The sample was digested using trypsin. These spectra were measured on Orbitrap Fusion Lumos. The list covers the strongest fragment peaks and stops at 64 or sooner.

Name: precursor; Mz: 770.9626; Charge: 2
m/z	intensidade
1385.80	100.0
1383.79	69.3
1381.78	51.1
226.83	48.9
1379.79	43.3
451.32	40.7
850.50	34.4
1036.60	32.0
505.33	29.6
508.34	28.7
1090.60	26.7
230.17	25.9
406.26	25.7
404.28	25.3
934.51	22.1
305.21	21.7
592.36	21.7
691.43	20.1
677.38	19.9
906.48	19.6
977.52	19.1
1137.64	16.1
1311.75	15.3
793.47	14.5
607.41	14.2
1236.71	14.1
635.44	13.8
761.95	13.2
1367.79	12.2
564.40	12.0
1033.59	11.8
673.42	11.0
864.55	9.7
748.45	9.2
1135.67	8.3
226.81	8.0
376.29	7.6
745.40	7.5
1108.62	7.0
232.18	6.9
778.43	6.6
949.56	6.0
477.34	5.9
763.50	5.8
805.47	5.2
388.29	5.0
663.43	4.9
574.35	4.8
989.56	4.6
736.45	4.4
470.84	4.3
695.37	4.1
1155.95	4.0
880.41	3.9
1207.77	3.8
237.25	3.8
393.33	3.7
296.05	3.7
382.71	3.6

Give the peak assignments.
451.32: y1 +K(tmtpro), 508.34: y2 +G, 607.41: y3 +V, 736.45: y4 +E, 793.47: y5 +G, 850.50: y6 +G, 949.56: y7 +V, 1036.60: y8 +S, 1135.67: y9 +V, 406.26: b1 +(tmtpro)-T, 505.33: b2 +V, 592.36: b3 +S, 691.43: b4 +V, 748.45: b5 +G, 805.47: b6 +G, 934.51: b7 +E, 1033.59: b8 +V, 1090.60: b9 +G, 574.35: b3-18, 673.42: b4-18, 477.34: a2, 663.43: a4, 761.95: precursor-18(2+), 305.21: cleaved tag

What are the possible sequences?
(tmtpro)-TVSVGGEVGK(tmtpro) 0.99

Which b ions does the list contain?
b1, b2, b3, b4, b5, b6, b7, b8 and b9.

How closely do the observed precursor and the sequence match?
The theoretical m/z is 770.9632, which gives an error of -0.7 ppm.

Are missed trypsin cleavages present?
Missed cleavages: none.

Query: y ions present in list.
y1, y2, y3, y4, y5, y6, y7, y8 and y9.